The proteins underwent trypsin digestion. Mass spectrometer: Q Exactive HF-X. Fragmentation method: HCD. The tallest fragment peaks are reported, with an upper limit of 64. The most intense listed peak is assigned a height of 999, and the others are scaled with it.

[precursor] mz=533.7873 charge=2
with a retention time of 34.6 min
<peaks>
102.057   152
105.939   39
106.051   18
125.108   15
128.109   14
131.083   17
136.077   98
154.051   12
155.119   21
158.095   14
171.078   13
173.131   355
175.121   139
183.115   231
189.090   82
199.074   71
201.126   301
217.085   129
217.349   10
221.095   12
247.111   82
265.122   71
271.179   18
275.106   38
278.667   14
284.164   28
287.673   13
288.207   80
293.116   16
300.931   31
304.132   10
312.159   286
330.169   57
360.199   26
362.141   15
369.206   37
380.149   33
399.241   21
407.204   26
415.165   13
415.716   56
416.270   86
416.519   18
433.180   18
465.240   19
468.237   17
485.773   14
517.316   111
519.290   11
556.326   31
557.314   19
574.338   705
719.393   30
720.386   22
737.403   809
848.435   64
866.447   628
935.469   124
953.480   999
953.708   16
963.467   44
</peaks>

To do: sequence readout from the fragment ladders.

The precursor at m/z 533.7873 with charge 2+ has a neutral mass of 1065.560 Da.

y series, reading in from the C-terminus, initial value water plus a proton (19.018):
y1 175.121: +156.103 = R
y2 288.207: +113.086 = L/I
y3 416.270: +128.063 = Q
y4 517.316: +101.046 = T
y5 574.338: +57.022 = G
y6 737.403: +163.065 = Y
y7 866.447: +129.044 = E
y8 953.480: +87.033 = S
MH+ minus the last y ion: 113.09 = L/I

Starting from a proton (1.007), the b series reads from the N-terminus:
b2 201.126: +200.119 = a gap that may be L/I + S, or T + V (this step gives no order)
b3 330.169: +129.043 = E

The peptide ISEYGTQLR is the match, with a theoretical mass of 1065.545 Da. Caveat: nothing in these steps tells L from I.

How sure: confident, 99%
Labelled peaks:
ion	m/z
y8	953.480
y6	737.403
y5	574.338
y7	866.447
a2	173.131
b2	201.126
b3-H2O	312.159
b2-H2O	183.115
imm(E)	102.057
y1	175.121
int SE	217.085
y8-H2O	935.469
y4	517.316
imm(Y)	136.077
y3	416.270
int SE-CO	189.090
y2	288.207
int EY-CO	265.122
int SE-H2O	199.074
y7-H2O	848.435
b3	330.169
int EY-H2O	275.106
y6 2+	369.206
int SEY	380.149
y5-H2O	556.326
y6-H2O	719.393
y6-H2O 2+	360.199
y3-NH3	399.241
y5-NH3	557.314
y2-NH3	271.179
y8-H2O 2+	468.237
int EY	293.116
int SEY-H2O	362.141
y1-NH3	158.095
y5-H2O 2+	278.667
y5 2+	287.673
int YG	221.095